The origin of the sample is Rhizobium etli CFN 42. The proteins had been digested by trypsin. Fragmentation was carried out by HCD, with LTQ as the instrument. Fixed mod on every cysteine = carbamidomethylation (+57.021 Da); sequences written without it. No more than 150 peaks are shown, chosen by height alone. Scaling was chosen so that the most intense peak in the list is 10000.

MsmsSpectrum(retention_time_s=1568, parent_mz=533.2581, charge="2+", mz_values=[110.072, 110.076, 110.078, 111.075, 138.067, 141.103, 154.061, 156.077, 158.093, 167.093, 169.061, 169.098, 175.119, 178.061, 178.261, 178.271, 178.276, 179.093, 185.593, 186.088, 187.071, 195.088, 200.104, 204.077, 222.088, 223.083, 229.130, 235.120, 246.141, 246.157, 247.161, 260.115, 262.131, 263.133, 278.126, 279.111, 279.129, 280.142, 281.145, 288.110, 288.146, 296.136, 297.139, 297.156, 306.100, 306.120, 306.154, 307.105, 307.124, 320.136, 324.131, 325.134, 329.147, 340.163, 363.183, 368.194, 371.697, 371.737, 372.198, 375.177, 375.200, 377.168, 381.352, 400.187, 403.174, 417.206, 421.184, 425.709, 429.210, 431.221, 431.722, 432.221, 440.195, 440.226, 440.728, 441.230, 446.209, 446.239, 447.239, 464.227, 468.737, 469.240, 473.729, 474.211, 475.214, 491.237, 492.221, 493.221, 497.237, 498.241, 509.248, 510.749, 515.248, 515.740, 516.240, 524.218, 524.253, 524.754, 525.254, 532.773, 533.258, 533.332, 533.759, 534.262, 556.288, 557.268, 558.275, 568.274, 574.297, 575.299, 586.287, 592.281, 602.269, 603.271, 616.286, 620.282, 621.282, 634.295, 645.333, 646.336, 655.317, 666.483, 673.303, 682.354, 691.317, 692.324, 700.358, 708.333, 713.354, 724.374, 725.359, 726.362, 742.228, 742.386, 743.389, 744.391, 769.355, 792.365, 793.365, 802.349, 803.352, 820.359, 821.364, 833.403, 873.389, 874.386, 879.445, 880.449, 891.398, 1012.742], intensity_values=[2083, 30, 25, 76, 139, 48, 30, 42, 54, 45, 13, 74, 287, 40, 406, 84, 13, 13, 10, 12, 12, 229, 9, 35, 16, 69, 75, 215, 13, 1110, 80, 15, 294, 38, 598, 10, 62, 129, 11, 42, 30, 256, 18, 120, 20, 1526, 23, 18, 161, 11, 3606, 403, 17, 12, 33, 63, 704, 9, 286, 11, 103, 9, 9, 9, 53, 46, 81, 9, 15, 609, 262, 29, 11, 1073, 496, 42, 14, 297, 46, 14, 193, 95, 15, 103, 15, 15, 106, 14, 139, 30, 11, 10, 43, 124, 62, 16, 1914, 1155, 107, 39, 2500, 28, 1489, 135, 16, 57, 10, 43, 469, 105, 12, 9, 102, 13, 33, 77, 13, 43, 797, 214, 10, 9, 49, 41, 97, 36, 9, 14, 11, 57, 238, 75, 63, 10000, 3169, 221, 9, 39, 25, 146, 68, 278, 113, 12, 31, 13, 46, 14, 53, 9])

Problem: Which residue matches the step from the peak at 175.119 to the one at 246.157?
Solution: Observed difference: 71.038. Matching residue: alanine (A). Residue mass: 71.037.

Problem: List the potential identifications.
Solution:
1. EGHPAQAEAR, almost certain

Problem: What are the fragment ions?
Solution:
742.39	y7
324.13	b3
743.39	y7 iso1
533.26	precursor++
110.07	imm(H)
524.25	precursor-H2O++
306.12	b3-H2O
533.76	precursor++ iso1
524.75	precursor-H2O++ iso1
246.16	y2
440.23	y8++
645.33	y6
371.70	y7++
431.22	y8-H2O++
440.73	y8++ iso1
574.30	y5
325.13	b3 iso1
446.24	y4
175.12	y1
372.20	y7++ iso1
820.36	b8
431.72	y8-H2O++ iso1
296.14	a3
725.36	y7-NH3
195.09	int GH
744.39	y7 iso2
235.12	int HP
646.34	y6 iso1
468.74	y9++
307.12	b3-H2O iso1
802.35	b8-H2O
497.24	int PAQAE
534.26	precursor++ iso2
297.16	int PAQ
821.36	b8 iso1
525.25	precursor-H2O++ iso2
492.22	b5
575.30	y5 iso1
375.20	y3
474.21	b5-H2O
602.27	b6-H2O
691.32	b7
469.24	y9++ iso1
421.18	b4
247.16	y2 iso1
620.28	b6
111.08	imm(H) iso1
726.36	y7-NH3 iso1
229.13	y2-NH3
169.10	int PA
803.35	b8-H2O iso1
368.19	int PAQA
724.37	y7-H2O
557.27	y5-NH3
158.09	y1-NH3
891.40	b9
403.17	b4-H2O
673.30	b7-H2O
141.10	int PA-CO
447.24	y4 iso1
879.45	y8
167.09	int GH-CO
568.27	int PAQAEA
441.23	y8++ iso2
792.37	a8
692.32	b7 iso1
363.18	y7-NH3++
873.39	b9-H2O
498.24	int PAQAE iso1
432.22	y8-H2O++ iso2
793.37	a8 iso1
297.14	a3 iso1
329.15	int QAE
556.29	y5-H2O
429.21	y4-NH3
475.21	b5-H2O iso1
880.45	y8 iso1
464.23	a5
493.22	b5 iso1
874.39	b9-H2O iso1
169.06	b2-H2O
621.28	b6 iso1
603.27	b6-H2O iso1
187.07	b2
558.28	y5-NH3 iso1
400.19	int AQAE
200.10	int AQ

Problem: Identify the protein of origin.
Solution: DNA polymerase III subunit alpha (dnaEch1, Q2K9R0), residues 170 to 179.

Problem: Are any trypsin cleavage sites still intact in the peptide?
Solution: None were missed.